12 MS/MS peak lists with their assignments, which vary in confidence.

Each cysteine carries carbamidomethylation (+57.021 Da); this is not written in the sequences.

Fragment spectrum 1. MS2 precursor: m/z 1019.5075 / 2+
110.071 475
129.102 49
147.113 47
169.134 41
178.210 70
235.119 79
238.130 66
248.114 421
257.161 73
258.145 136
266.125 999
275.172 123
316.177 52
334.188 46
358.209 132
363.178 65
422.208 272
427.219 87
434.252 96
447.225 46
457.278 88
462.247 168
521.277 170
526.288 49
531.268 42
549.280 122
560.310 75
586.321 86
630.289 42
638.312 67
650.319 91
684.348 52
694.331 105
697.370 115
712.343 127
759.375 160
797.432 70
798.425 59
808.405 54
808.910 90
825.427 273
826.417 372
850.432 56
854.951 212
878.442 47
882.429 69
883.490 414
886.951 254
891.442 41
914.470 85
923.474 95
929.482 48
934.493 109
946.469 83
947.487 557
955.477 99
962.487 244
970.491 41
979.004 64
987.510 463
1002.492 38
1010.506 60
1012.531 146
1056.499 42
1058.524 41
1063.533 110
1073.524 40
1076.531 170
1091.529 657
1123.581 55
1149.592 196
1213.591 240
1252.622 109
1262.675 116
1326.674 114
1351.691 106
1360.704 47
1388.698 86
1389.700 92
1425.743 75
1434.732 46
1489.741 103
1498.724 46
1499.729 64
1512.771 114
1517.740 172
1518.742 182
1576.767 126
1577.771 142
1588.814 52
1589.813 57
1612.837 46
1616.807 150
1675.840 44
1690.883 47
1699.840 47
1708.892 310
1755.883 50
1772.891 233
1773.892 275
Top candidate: GAHPVSYLHEPSIEVM[Oxidation]QK
How sure: 99%
Lower-ranked matches: n/a
PTMs: oxidation on M16
Chemical formula: C90H140N24O28S
Marked peaks: 110.071 = immonium H, 129.102 = y1-H2O, 147.113 = y1, 235.119 = internal-HP, 238.130 = a3, 248.114 = b3-H2O, 257.161 = y2-H2O, 258.145 = y2-NH3, 266.125 = b3, 275.172 = y2, 334.188 = internal-HPV, 358.209 = y3-CH4SO, 363.178 = b4, 422.208 = y3, 427.219 = internal-EPSI, 434.252 = a5, 447.225 = internal-PVSY, 457.278 = y4-CH4SO, 462.247 = b5, 521.277 = y4, 526.288 = internal-PSIEV, 531.268 = b6-H2O, 549.280 = b6, 560.310 = internal-PVSYL, 586.321 = y5-CH4SO, 638.312 = b12^2+, 650.319 = y5, 684.348 = a7, 694.331 = b7-H2O, 697.370 = internal-PVSYLH, 712.343 = b7, 759.375 = b14^2+, 797.432 = a8, 798.425 = a8 M+1, 808.910 = b15^2+, 825.427 = b8, 850.432 = y7, 854.951 = y15-CH4SO^2+, 878.442 = y15-NH3^2+, 882.429 = b16^2+, 883.490 = y8-CH4SO, 886.951 = y15^2+, 923.474 = y16-CH4SO^2+, 929.482 = y8-H2O, 934.493 = a9, 947.487 = y8, 955.477 = y16^2+, 962.487 = b9, 987.510 = precursor-CH4SO^2+, 1010.506 = precursor-H2O^2+, 1012.531 = y9-CH4SO, 1058.524 = y9-H2O, 1063.533 = a10, 1073.524 = b10-H2O, 1076.531 = y9, 1091.529 = b10, 1149.592 = y10-CH4SO, 1213.591 = y10, 1262.675 = y11-CH4SO, 1326.674 = y11, 1360.704 = a13, 1388.698 = b13, 1389.700 = b13 M+1, 1425.743 = y12-CH4SO, 1489.741 = y12, 1499.729 = b14-H2O, 1512.771 = y13-CH4SO, 1517.740 = b14, 1518.742 = b14 M+1, 1576.767 = y13, 1577.771 = y13 M+1, 1588.814 = a15, 1589.813 = a15 M+1, 1616.807 = b15, 1675.840 = y14, 1699.840 = b16-CH4SO, 1708.892 = y15-CH4SO, 1772.891 = y15, 1773.892 = y15 M+1

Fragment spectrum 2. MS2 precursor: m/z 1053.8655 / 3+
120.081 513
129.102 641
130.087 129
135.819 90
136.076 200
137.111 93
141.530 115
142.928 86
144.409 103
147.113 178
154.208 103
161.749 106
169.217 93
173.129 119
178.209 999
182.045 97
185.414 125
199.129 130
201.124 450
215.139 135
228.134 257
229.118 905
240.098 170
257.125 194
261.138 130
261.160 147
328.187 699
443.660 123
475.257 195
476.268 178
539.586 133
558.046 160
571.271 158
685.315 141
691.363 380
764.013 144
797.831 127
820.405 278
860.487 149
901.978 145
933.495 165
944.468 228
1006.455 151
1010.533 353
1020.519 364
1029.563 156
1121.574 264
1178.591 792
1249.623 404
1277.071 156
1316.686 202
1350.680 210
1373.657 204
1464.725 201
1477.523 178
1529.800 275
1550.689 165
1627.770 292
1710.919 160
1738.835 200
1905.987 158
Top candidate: DLVFLTDGTITVQQYNTAGTSLEGSASEIK via the M+1 peak
How sure: 90%
Lower-ranked matches: n/a
PTMs: none
Chemical formula: C137H220N34O51
Marked peaks: 120.081 = immonium F, 129.102 = y1-H2O, 130.087 = y1-NH3, 136.076 = immonium Y, 147.113 = y1, 201.124 = a2, 215.139 = internal-LT, 228.134 = internal-VQ, 229.118 = b2, 257.125 = internal-QQ, 261.160 = internal-FL, 328.187 = b3, 475.257 = b4, 476.268 = y4, 691.363 = y7, 820.405 = y8, 933.495 = y9, 944.468 = b9-H2O, 1020.519 = y10, 1121.574 = y11, 1178.591 = y12, 1249.623 = y13, 1350.680 = y14, 1464.725 = y15, 1627.770 = y16, 1738.835 = y17-NH3

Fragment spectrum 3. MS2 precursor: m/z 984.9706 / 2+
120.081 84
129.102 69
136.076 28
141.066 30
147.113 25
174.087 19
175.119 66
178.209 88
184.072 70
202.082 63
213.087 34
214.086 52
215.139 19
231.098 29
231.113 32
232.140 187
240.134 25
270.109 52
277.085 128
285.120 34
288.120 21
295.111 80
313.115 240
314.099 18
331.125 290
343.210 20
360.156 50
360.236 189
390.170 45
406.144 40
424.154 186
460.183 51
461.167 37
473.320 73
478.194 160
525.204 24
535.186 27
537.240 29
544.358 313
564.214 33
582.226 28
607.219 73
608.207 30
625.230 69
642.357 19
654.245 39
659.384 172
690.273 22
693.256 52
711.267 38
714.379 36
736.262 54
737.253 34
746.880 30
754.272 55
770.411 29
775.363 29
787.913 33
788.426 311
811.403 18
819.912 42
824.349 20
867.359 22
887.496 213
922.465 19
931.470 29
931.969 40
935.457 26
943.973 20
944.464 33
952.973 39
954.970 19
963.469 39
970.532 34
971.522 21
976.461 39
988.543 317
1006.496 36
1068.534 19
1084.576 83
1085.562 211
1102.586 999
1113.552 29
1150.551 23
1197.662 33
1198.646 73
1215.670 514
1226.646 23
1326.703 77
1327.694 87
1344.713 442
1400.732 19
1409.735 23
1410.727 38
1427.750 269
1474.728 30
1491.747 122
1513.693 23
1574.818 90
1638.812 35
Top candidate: [Acetyl]-GTEFM[Oxidation]EINTVEDAIKGR via the M+1 peak
How sure: 99%
Lower-ranked matches: n/a
PTMs: acetylation on the N-terminus and oxidation on M5
Chemical formula: C83H134N22O31S
Marked peaks: 120.081 = immonium F, 175.119 = y1, 213.087 = internal-TE-H2O, 231.098 = internal-TE, 232.140 = y2, 277.085 = internal-M[Oxidation]E, 295.111 = internal-FM[Oxidation], 343.210 = y3-NH3, 360.236 = y3, 390.170 = internal-M[Oxidation]EI, 406.144 = internal-EFM[Oxidation]-H2O, 424.154 = internal-EFM[Oxidation], 473.320 = y4, 525.204 = internal-TEFM[Oxidation], 537.240 = internal-FM[Oxidation]EI, 544.358 = y5, 642.357 = y6-NH3, 659.384 = y6, 770.411 = y7-H2O, 787.913 = y14-CH4SO^2+, 788.426 = y7, 811.403 = y14-NH3^2+, 819.912 = y14^2+, 887.496 = y8, 970.532 = y9-H2O, 971.522 = y9-NH3, 988.543 = y9, 1084.576 = y10-H2O, 1085.562 = y10-NH3, 1102.586 = y10, 1197.662 = y11-H2O, 1198.646 = y11-NH3, 1215.670 = y11, 1326.703 = y12-H2O, 1327.694 = y12-NH3, 1344.713 = y12, 1427.750 = y13-CH4SO, 1474.728 = y13-NH3, 1491.747 = y13, 1574.818 = y14-CH4SO, 1638.812 = y14

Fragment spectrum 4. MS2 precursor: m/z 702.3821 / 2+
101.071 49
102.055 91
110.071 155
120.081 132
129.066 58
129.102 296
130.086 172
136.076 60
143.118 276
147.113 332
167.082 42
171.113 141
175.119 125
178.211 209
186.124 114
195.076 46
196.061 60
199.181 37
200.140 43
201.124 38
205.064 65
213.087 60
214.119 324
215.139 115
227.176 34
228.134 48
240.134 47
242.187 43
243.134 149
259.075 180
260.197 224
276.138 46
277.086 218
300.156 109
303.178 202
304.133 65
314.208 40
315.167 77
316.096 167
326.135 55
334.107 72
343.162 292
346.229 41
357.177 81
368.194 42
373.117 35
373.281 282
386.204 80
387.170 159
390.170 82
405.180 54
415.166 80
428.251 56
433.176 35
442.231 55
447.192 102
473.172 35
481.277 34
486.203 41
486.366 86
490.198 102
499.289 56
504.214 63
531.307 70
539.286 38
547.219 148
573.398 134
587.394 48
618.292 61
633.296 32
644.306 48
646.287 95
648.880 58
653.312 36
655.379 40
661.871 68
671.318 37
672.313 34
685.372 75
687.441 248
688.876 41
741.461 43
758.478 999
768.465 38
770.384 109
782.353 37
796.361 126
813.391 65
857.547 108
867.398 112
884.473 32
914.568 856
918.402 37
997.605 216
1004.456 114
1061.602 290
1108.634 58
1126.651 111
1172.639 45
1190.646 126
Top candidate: [Acetyl]-GIEM[Oxidation]GVANSILIK via the M+1 peak
How sure: 99%
Lower-ranked matches: n/a
PTMs: acetylation on the N-terminus and oxidation on M4
Chemical formula: C61H107N15O20S
Marked peaks: 102.055 = immonium E, 129.102 = y1-H2O, 130.086 = y1-NH3, 147.113 = y1, 228.134 = internal-GVA, 242.187 = y2-H2O, 260.197 = y2, 304.133 = internal-M[Oxidation]GV, 314.208 = internal-SIL, 315.167 = internal-NSI, 316.096 = internal-EM[Oxidation]G-H2O, 334.107 = internal-EM[Oxidation]G, 373.281 = y3, 386.204 = internal-ANSI, 390.170 = internal-IEM[Oxidation], 428.251 = internal-NSIL, 433.176 = internal-EM[Oxidation]GV, 447.192 = internal-IEM[Oxidation]G, 486.366 = y4, 531.307 = y10^2+, 573.398 = y5, 687.441 = y6, 758.478 = y7, 857.547 = y8, 914.568 = y9, 997.605 = y10-CH4SO, 1061.602 = y10, 1126.651 = y11-CH4SO, 1172.639 = y11-H2O, 1190.646 = y11

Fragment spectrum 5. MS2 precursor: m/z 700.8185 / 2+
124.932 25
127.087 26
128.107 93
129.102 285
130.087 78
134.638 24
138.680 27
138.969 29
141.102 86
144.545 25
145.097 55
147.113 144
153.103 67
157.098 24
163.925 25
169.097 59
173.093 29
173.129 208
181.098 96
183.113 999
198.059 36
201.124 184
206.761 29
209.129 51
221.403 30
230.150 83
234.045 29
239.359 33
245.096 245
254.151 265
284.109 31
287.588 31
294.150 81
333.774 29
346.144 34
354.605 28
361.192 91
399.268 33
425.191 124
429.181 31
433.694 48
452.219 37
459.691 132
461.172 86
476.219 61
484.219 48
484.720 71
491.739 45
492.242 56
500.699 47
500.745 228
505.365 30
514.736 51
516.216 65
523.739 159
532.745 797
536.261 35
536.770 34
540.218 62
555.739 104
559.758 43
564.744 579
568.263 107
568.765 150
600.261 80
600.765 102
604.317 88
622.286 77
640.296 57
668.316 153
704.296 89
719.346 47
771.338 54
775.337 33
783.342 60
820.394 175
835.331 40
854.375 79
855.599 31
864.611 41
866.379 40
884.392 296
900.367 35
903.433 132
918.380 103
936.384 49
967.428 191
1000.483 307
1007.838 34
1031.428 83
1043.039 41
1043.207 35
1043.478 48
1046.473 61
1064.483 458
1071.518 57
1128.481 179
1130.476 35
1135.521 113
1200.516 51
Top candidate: VTAPM[Oxidation]TDKDMM[Oxidation]K via the M+1 peak
How sure: 90%
Lower-ranked matches: VTAPM[Oxidation]TDKDM[Oxidation]MK via the M+1 peak, probability 5%
PTMs: oxidation on M5 and oxidation on M11
Chemical formula: C56H98N14O21S3
Marked peaks, taking the likeliest candidate: 129.102 = y1-H2O, 130.087 = y1-NH3, 147.113 = y1, 173.129 = a2, 183.113 = b2-H2O, 201.124 = b2, 230.150 = y2-CH4SO, 254.151 = b3-H2O, 294.150 = y2, 346.144 = internal-PM[Oxidation]T, 361.192 = y3-CH4SO, 425.191 = y3, 433.694 = y7-H2O^2+, 461.172 = internal-PM[Oxidation]TD, 476.219 = y4-CH4SO, 484.219 = y8-CH4SO^2+, 484.720 = y8-CH4SO^2+ M+1, 516.216 = y8^2+, 532.745 = y9-CH4SO^2+, 540.218 = y4, 555.739 = y9-H2O^2+, 564.744 = y9^2+, 568.263 = y10-CH4SO^2+, 568.765 = y10-CH4SO^2+ M+1, 600.261 = y10^2+, 600.765 = y10^2+ M+1, 604.317 = y5-CH4SO, 668.316 = y5, 704.296 = internal-PM[Oxidation]TDKD, 719.346 = y6-CH4SO, 783.342 = y6, 820.394 = y7-CH4SO, 866.379 = y7-H2O, 884.392 = y7, 967.428 = y8-CH4SO, 1031.428 = y8, 1064.483 = y9-CH4SO, 1128.481 = y9, 1135.521 = y10-CH4SO

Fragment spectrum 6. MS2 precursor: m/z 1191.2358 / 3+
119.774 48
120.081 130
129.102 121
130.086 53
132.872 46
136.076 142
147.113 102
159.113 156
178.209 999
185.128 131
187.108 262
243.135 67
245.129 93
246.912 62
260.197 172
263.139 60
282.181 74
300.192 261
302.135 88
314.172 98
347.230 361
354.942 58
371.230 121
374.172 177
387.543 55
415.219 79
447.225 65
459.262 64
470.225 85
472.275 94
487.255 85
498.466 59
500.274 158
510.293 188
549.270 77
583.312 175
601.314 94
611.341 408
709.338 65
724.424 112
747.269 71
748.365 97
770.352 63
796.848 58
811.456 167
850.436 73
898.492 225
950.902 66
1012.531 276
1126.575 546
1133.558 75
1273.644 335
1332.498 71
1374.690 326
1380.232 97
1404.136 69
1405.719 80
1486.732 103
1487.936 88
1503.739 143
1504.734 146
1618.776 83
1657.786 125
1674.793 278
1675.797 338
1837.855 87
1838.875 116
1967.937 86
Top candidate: SVIAETPFELNFGLSGAYGN[Deamidated]ETFNNSSITYSLK
How sure: 65%
Lower-ranked matches: SVIAETPFELN[Deamidated]FGLSGAYGNETFNNSSITYSLK, probability 15%; SVIAETPFELNFGLSGAYGNETFNNSSITYSLK via the M+1 peak, probability 10%
Marked peaks, taking the likeliest candidate: 120.081 = immonium F, 129.102 = y1-H2O, 130.086 = y1-NH3, 136.076 = immonium Y, 147.113 = y1, 159.113 = a2, 185.128 = internal-IA, 187.108 = b2, 243.135 = internal-EL, 245.129 = internal-PF, 260.197 = y2, 282.181 = b3-H2O, 300.192 = b3, 302.135 = internal-AET, 314.172 = internal-IAE, 347.230 = y3, 371.230 = b4, 374.172 = internal-PFE, 415.219 = internal-IAET, 472.275 = a5, 487.255 = internal-PFEL, 500.274 = b5, 510.293 = y4, 583.312 = b6-H2O, 601.314 = b6, 611.341 = y5, 724.424 = y6, 748.365 = internal-PFELNF, 811.456 = y7, 898.492 = y8, 1012.531 = y9, 1126.575 = y10, 1273.644 = y11, 1374.690 = y12, 1503.739 = y13, 1504.734 = y13 M+1, 1618.776 = y14, 1657.786 = y15-H2O, 1675.797 = y15

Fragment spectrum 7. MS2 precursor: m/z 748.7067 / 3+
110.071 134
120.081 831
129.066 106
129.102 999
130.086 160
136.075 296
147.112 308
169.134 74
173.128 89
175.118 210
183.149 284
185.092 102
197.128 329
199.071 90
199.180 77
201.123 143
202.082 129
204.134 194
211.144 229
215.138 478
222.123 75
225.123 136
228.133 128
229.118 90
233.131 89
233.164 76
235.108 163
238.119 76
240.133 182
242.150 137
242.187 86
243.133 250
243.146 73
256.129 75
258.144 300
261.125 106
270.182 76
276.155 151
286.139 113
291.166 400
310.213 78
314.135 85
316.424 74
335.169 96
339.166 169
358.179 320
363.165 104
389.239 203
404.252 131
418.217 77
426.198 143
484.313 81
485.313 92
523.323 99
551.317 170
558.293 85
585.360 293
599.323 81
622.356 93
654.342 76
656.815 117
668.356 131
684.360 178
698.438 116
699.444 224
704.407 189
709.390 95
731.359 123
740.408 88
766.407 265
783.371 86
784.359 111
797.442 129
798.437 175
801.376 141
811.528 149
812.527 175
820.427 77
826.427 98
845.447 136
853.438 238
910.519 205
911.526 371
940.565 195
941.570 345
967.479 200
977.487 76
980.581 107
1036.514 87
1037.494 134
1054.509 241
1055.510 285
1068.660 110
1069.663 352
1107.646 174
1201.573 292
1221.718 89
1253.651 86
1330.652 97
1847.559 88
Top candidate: EINSPIM[Oxidation]IQFSNSGSAFISGK via the M+1 peak
How sure: 90%
Lower-ranked matches: n/a
PTMs: oxidation on M7
Chemical formula: C98H155N25O33S
Marked peaks: 120.081 = immonium F, 129.102 = y1-H2O, 130.086 = y1-NH3, 147.112 = y1, 204.134 = y2, 215.138 = a2, 225.123 = b2-H2O, 240.133 = internal-ISG-H2O, 243.133 = b2, 258.144 = internal-ISG, 291.166 = y3, 339.166 = b3-H2O, 358.179 = internal-PIM[Oxidation], 363.165 = internal-QFS, 404.252 = y4, 418.217 = y9-H2O^2+, 426.198 = b4-H2O, 551.317 = y5, 599.323 = internal-PIM[Oxidation]IQ, 622.356 = y6, 654.342 = b6, 656.815 = y13-NH3^2+, 709.390 = y7, 766.407 = y8, 783.371 = b7-H2O, 784.359 = b7-NH3, 801.376 = b7, 853.438 = y9, 967.479 = y10, 1036.514 = y11-H2O, 1037.494 = y11-NH3, 1054.509 = y11, 1055.510 = y11 M+1, 1201.573 = y12

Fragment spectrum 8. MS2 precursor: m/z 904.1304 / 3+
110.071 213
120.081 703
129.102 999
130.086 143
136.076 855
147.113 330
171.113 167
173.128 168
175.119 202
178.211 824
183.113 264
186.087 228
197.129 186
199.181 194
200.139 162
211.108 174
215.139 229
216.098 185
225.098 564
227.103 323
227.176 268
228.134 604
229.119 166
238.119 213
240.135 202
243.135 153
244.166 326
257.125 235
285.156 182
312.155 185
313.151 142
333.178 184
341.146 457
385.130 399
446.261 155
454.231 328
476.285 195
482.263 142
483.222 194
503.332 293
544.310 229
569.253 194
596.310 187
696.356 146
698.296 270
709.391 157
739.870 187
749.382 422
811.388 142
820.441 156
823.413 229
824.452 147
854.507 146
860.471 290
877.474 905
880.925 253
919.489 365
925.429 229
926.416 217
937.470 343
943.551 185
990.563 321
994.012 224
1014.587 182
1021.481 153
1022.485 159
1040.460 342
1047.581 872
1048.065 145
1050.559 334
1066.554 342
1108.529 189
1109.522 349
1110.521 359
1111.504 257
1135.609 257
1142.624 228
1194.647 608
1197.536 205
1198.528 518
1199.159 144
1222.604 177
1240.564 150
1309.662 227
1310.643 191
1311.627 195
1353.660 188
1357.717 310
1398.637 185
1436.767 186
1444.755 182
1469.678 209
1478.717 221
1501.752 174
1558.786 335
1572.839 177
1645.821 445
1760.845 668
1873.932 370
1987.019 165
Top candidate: KITTKEEIAQVASISANN[Deamidated]DSYIGEK
How sure: 50%
Lower-ranked matches: KITTKEEIAQVASISAN[Deamidated]NDSYIGEK, probability 50%
Marked peaks, taking the likeliest candidate: 129.102 = y1-H2O, 130.086 = y1-NH3, 136.076 = immonium Y, 147.113 = y1, 333.178 = y3, 446.261 = y4, 696.356 = y6, 811.388 = y7, 926.416 = y8, 943.551 = b8, 1014.587 = b9, 1040.460 = y9, 1111.504 = y10, 1198.528 = y11, 1311.627 = y12, 1398.637 = y13, 1469.678 = y14

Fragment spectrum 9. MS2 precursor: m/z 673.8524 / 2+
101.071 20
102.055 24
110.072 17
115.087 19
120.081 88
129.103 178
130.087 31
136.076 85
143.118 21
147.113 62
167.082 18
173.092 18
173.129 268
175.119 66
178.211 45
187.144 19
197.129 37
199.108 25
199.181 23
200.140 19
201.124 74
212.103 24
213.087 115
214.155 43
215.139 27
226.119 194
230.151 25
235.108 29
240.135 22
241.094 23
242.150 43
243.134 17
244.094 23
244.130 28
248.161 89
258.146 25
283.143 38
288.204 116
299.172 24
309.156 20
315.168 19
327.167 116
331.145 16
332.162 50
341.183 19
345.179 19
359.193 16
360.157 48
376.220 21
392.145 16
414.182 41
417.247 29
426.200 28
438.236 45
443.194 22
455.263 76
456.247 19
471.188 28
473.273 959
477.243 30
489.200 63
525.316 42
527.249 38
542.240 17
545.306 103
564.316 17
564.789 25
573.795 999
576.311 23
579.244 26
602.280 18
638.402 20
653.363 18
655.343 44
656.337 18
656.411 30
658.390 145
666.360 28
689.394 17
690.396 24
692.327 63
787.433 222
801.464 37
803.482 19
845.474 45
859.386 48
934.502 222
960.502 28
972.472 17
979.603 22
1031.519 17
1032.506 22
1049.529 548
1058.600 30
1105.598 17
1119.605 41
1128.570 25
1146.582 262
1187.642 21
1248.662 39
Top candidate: SIPN[Deamidated]FEIQELR
How sure: 99%
Lower-ranked matches: n/a
PTMs: deamidation on N4
Chemical formula: C60H95N15O20
Marked peaks: 101.071 = immonium Q, 102.055 = immonium E, 120.081 = immonium F, 173.129 = a2, 175.119 = y1, 201.124 = b2, 213.087 = internal-PN[Deamidated], 214.155 = internal-IQ-CO, 215.139 = internal-EI-CO, 242.150 = internal-IQ, 243.134 = internal-EI, 288.204 = y2, 360.157 = internal-PN[Deamidated]F, 392.145 = internal-N[Deamidated]FE, 417.247 = y3, 489.200 = internal-PN[Deamidated]FE, 545.306 = y4, 564.789 = y9-H2O^2+, 573.795 = y9^2+, 602.280 = internal-PN[Deamidated]FEI, 658.390 = y5, 787.433 = y6, 934.502 = y7, 1031.519 = y8-H2O, 1032.506 = y8-NH3, 1049.529 = y8, 1128.570 = y9-H2O, 1146.582 = y9

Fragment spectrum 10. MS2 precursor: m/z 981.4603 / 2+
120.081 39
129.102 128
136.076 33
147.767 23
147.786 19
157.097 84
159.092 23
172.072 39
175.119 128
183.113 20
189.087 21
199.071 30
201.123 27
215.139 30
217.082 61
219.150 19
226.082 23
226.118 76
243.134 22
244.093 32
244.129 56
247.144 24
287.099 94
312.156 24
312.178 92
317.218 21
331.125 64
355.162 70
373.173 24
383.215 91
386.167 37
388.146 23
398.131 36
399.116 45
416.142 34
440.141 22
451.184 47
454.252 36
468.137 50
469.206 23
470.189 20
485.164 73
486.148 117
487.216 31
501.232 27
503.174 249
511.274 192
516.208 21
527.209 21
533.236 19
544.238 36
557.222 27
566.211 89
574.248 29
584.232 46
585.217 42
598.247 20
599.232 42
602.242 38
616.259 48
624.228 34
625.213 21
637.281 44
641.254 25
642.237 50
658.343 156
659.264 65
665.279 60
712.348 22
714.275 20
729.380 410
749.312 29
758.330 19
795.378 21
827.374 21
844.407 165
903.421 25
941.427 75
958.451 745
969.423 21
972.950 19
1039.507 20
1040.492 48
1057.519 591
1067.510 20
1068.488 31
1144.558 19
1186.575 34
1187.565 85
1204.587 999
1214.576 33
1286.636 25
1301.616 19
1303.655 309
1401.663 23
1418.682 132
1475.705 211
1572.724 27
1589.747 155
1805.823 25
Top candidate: [Acetyl]-LSENGDVFVNDAFGAAHR via the M+1 peak
How sure: 70%
Lower-ranked matches: [Acetyl]-LSEN[Deamidated]GDVFVNDAFGAAHR, probability 30%
Marked peaks, taking the likeliest candidate: 120.081 = immonium F, 172.072 = internal-NG, 175.119 = y1, 189.087 = internal-SE-CO, 199.071 = internal-SE-H2O, 215.139 = a2, 217.082 = internal-SE, 219.150 = internal-VF-CO, 226.082 = internal-EN-H2O, 243.134 = b2, 244.093 = internal-EN, 247.144 = internal-VF, 287.099 = internal-NGD, 312.178 = y2, 331.125 = internal-SEN, 383.215 = y3, 386.167 = internal-NGDV, 388.146 = internal-SENG, 416.142 = internal-ENGD, 454.252 = y4, 511.274 = y5, 658.343 = y6, 712.348 = y7-NH3, 729.380 = y7, 795.378 = y15^2+, 827.374 = y8-NH3, 844.407 = y8, 903.421 = y17^2+, 941.427 = y9-NH3, 958.451 = y9, 1039.507 = y10-H2O, 1040.492 = y10-NH3, 1057.519 = y10, 1186.575 = y11-H2O, 1187.565 = y11-NH3, 1204.587 = y11, 1286.636 = y12-NH3, 1303.655 = y12, 1401.663 = y13-NH3, 1418.682 = y13, 1475.705 = y14, 1572.724 = y15-NH3, 1589.747 = y15, 1805.823 = y17

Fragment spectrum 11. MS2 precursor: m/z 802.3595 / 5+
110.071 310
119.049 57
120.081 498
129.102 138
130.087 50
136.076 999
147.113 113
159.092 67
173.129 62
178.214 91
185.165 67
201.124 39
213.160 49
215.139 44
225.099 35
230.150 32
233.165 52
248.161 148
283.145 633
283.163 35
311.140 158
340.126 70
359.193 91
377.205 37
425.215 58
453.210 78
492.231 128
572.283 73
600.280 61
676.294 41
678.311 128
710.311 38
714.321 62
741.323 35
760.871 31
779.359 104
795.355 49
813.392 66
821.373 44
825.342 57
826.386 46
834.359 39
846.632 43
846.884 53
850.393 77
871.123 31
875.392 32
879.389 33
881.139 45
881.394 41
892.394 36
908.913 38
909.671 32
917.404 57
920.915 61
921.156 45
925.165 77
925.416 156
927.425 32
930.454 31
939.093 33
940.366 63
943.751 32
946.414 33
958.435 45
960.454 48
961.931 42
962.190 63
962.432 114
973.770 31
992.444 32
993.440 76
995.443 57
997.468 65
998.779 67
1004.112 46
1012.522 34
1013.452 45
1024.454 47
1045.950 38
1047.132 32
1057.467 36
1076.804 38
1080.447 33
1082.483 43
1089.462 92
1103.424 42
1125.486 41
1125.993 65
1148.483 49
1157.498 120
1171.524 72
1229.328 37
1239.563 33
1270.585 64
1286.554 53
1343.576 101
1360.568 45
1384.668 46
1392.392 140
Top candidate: no reliable match

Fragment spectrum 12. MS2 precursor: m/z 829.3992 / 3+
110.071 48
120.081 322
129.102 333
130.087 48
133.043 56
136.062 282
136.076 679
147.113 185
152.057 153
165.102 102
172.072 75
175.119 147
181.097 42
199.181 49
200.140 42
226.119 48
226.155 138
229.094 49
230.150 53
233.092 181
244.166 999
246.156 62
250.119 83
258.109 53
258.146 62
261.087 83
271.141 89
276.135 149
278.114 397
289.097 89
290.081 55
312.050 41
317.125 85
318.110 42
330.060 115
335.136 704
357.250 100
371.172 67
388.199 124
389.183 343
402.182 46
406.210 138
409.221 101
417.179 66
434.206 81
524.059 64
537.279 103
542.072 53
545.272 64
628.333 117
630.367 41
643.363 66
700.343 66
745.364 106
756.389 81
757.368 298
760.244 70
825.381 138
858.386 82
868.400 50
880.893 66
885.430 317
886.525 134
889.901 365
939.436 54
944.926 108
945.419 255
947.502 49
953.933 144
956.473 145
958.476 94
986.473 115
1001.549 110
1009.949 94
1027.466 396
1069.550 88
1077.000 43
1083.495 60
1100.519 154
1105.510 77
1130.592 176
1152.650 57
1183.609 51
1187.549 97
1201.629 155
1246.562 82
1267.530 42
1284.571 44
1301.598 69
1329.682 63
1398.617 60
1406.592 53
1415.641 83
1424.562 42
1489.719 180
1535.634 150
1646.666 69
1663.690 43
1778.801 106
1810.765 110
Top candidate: none found

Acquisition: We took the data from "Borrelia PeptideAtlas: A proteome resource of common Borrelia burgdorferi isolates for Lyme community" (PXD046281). The sample was sourced from Borreliella burgdorferi. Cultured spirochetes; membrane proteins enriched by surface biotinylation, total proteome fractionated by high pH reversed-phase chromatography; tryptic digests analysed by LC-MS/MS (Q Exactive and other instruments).